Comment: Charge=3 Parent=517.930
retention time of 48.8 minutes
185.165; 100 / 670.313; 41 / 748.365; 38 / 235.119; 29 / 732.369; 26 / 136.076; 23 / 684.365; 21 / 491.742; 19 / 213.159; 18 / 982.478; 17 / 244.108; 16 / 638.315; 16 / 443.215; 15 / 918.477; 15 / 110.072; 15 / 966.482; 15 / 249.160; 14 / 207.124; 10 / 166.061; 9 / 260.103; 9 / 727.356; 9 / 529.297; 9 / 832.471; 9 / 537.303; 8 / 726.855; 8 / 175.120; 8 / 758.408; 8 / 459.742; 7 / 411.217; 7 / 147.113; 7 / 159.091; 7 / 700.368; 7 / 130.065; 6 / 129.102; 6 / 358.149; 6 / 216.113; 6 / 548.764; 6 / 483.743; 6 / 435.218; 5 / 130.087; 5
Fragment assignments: {"185.165": "a(2)", "670.313": "y(11)^2", "748.365": "y(6)", "235.119": "int. PH", "684.365": "y(6)-CH4SO", "491.742": "y(8)^2", "213.159": "b(2)", "982.478": "y(8)", "244.108": "int. GW", "638.315": "y(11)-CH4SO^2", "443.215": "y(7)^2", "918.477": "y(8)-CH4SO", "110.072": "H immonium", "207.124": "int. PH-CO", "727.356": "y(12)^2+i", "726.855": "y(12)^2", "175.120": "y(1)", "459.742": "y(8)-CH4SO^2", "411.217": "y(7)-CH4SO^2", "159.091": "W immonium", "358.149": "int. GWN", "216.113": "int. GW-CO", "548.764": "y(9)^2"}
Ranking:
- VIGWNPHPEM(ox)LSR [99%]
PTMs: oxidation on M10 | Elemental formula: C69H106N20O19S | Intensity explained: 72% | Bonds covered: 7 of 12 | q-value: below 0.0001 | Protein's organism: Paracoccus denitrificans | Residues whose order the peaks leave open: G3-W4, P8-S12

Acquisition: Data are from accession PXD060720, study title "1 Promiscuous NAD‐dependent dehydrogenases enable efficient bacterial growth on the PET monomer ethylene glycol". The sample material stems from Paracoccus denitrificans SD1. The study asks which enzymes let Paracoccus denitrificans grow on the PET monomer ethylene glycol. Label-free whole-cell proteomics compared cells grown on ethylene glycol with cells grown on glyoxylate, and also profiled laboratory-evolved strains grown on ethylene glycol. The sample: material: cells. The digestion used trypsin. The peptide ions were fragmented by HCD; the mass spectrometer was Orbitrap Exploris 480.